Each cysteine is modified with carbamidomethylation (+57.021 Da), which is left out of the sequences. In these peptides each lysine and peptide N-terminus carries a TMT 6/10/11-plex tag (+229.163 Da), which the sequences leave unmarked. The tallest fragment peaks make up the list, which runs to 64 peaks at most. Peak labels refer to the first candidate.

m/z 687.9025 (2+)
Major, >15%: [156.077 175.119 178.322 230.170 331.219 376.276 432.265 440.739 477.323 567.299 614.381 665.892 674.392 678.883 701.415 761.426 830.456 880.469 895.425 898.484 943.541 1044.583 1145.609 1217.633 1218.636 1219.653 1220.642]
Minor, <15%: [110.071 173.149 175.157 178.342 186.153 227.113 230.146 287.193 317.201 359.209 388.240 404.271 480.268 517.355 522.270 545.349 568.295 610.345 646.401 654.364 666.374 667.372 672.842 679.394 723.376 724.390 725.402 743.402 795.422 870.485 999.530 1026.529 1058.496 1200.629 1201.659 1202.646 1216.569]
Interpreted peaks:
  110.07 imm(H)
  230.17 cleaved tag
  331.22 b1
  376.28 y1
  404.27 a2
  432.27 b2
  440.74 b6-H2O²⁺
  477.32 y2
  517.36 a3
  545.35 b3
  614.38 y3
  646.40 a4
  674.39 b4
  679.39 parent-NH3²⁺
  701.42 y4
  761.43 b5
  830.46 y5
  870.49 a6
  880.47 b6-H2O
  898.48 b6
  943.54 y6
  999.53 b7
  1044.58 y7
Interpretation: TTIESHTK
ID confidence: 99%
Mods: only the fixed ones; Chemical formula: C54[13C]8H105N13[15N]2O19; Calculated mass: 1373.7920 Da; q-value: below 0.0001; Protein match: Nuclear pore complex protein Nup214 (NUP214, P35658); Measured neutral mass: 1373.790 Da; Order not fixed by the main ion series: none

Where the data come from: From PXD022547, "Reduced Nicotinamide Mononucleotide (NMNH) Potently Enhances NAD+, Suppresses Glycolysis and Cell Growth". The sample was taken from Homo sapiens. Protease for the digest: trypsin. Recorded with HCD fragmentation (instrument: Orbitrap Fusion Lumos).